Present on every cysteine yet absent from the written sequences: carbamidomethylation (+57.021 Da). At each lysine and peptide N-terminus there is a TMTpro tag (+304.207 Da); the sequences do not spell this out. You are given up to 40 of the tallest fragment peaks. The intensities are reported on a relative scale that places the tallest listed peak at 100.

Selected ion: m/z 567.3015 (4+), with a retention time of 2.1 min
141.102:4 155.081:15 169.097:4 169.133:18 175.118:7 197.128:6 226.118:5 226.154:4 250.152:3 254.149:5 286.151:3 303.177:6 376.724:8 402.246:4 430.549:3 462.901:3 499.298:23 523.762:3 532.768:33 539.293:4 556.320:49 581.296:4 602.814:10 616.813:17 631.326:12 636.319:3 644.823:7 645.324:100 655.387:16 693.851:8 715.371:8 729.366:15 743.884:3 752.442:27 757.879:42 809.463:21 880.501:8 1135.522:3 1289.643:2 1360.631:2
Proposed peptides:
1. SGDRGETGPAGPAGPVGPVGAR, probability 99%
Chemical formula: C89[13C]7H157N29[15N]2O32 | Monoisotopic mass: 2265.1786 Da | Error: -0.8 ppm | Matched intensity: 90% | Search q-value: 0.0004 | Source protein: Collagen alpha-1(I) chain (COL1A1, P02452) | Protein positions: 1063-1084 | Organism: Homo sapiens | Observed mass: 2265.177 Da | Stretches of unproven order: S1-G8, G20-A21
Fragment matches: y(1) (175.118), y(3) (303.177), y(4) (402.246), y(5) (499.298), y(5)(2+) (250.152), y(6) (556.320), y(7) (655.387), y(8) (752.442), y(8)(2+) (376.724), y(9) (809.463), y(10) (880.501), b(8)(2+) (532.768), b(9)(2+) (581.296), b(10)(2+) (616.813), b(11) (1289.643), b(11)(2+) (645.324), b(12)(2+) (693.851), b(13)(2+) (729.366), b(14)(2+) (757.879), y(3)-NH3 (286.151), y(6)-NH3 (539.293), b(8)-H2O(2+) (523.762), b(11)-H2O(2+) (636.319), internal-PA-CO (141.102), internal-GP (155.081), internal-PA (169.097), internal-PV-CO (169.133), internal-PV (197.128), internal-GPA (226.118), internal-GPV (254.149)

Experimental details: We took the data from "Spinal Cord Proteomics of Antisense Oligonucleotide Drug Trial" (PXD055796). Biological source: Homo sapiens. Recorded for this sample: run type: fraction series; material: spinal cord tissue; extract: high-pH reversed-phase peptide fraction; fraction: 58. Digestion enzyme: trypsin. Run on Orbitrap Astral, fragmented with HCD.